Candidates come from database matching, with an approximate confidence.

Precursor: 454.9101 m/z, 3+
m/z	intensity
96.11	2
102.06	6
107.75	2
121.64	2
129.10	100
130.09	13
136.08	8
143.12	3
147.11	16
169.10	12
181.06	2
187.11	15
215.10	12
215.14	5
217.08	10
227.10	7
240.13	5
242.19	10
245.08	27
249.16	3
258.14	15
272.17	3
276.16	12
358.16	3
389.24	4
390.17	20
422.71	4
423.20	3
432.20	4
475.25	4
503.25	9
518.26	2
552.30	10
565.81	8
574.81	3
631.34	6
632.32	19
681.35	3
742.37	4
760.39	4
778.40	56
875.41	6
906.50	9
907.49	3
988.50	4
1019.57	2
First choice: VDELKPEYIEK 0.99
Modified residues: none
Formula: C62H99N13O21
Precursor error: +0.5 ppm
Intensity explained: 82%
Bond coverage: 9 of 10
Source protein: Uncharacterized protein (ASPBRDRAFT_39823, A0A1L9USF9)
Protein positions: 267-277
Organism: Aspergillus brasiliensis
Order taken from the database: L4-K5
Fragment annotation:
y1: 147.11
y2: 276.16
y3: 389.24
y4: 552.30
y5: 681.35
y6: 778.40
y8: 1019.57
y9(2+): 574.81
y10(2+): 632.32
b2: 215.10
y1-18: 129.10
y1-17: 130.09
y2-18: 258.14
y6-18: 760.39
y9-18(2+): 565.81
a2: 187.11
internal-DE-28: 217.08
internal-PE: 227.10
internal-LK: 242.19
internal-DE: 245.08
internal-DEL: 358.16
internal-PEY: 390.17
internal-PEYI: 503.25
internal-KPEY: 518.26
E immonium: 102.06
Y immonium: 136.08

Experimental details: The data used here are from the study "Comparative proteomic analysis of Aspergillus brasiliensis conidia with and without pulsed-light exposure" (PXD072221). Taxon: Aspergillus brasiliensis CBS 101740. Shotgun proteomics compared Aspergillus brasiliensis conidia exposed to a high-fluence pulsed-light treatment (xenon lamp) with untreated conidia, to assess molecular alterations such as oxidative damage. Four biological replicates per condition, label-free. The sample: strain: CBS 101740; material: conidia; treatment: untreated control; dose: 0 J/cm2. Proteolysis: trypsin. The instrument used was Q Exactive HF.